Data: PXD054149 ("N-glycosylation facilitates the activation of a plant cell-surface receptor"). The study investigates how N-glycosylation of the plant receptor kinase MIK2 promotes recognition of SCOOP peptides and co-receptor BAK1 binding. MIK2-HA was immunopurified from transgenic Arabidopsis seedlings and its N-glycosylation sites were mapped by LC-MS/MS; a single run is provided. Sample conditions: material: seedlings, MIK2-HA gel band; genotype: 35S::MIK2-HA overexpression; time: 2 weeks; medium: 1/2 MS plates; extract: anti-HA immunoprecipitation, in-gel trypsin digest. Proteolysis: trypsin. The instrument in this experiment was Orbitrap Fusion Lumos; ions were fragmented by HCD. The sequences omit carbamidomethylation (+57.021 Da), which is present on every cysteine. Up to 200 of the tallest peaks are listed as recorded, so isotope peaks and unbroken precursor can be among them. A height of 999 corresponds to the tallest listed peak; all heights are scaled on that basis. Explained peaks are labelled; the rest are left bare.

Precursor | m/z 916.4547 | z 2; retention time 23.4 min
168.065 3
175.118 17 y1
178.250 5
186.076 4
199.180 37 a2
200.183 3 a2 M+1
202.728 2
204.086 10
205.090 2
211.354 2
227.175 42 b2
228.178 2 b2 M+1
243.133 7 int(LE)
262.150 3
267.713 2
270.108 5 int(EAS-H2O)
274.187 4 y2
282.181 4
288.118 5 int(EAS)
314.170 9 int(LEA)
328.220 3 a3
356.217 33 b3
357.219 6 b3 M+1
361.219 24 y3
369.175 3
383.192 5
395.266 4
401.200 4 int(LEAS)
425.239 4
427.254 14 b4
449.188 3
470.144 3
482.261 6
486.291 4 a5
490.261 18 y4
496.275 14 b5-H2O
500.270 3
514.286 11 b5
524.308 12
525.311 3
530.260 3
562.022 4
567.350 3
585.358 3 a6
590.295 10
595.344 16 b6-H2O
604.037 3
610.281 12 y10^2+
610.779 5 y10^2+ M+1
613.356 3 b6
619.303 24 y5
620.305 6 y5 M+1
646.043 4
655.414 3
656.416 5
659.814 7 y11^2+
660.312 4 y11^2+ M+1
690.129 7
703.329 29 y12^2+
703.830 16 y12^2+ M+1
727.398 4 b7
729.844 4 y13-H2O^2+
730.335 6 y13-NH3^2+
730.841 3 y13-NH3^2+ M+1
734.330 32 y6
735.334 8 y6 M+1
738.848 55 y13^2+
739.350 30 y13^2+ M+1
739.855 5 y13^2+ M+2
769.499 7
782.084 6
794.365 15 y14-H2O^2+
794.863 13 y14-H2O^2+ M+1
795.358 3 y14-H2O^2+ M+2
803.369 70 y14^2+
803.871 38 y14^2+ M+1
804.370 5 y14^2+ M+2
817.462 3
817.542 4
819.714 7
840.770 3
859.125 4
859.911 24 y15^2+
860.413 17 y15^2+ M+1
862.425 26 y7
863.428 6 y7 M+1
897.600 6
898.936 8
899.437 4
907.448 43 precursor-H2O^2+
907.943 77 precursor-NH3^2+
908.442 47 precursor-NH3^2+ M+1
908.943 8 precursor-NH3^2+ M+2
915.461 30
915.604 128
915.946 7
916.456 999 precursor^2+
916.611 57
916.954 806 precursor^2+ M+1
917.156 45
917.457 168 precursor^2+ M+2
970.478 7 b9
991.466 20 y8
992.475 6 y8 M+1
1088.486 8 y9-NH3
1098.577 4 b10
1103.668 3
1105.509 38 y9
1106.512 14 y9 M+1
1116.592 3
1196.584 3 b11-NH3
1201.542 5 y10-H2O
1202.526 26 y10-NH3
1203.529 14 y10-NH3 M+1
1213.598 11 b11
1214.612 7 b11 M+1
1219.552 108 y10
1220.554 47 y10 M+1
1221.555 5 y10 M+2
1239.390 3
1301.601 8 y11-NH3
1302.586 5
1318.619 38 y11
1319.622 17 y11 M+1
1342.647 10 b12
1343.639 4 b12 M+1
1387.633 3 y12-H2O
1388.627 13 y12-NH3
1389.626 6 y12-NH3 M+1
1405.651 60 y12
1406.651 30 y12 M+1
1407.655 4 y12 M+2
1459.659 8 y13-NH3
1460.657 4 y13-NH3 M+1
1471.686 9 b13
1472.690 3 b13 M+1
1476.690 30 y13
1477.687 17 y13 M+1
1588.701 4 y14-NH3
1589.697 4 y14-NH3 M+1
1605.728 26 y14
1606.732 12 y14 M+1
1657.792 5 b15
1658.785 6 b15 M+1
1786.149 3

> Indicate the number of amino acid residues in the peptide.
Peptide length = 16 residues.

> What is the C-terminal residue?
Arginine (R)

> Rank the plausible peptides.
1. LLEASVNNEKDEESVR (confidence 0.99)

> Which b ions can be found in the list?
b2, b3, b4, b5, b6, b7, b9, b10, b11, b12, b13 and b15.

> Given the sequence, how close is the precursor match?
Computed m/z 916.4552, giving -0.6 ppm error.

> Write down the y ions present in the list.
y1, y2, y3, y4, y5, y6, y7, y8, y9, y10, y11, y12, y13, y14 and y15.

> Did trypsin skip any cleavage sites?
Uncut after K10; total 1.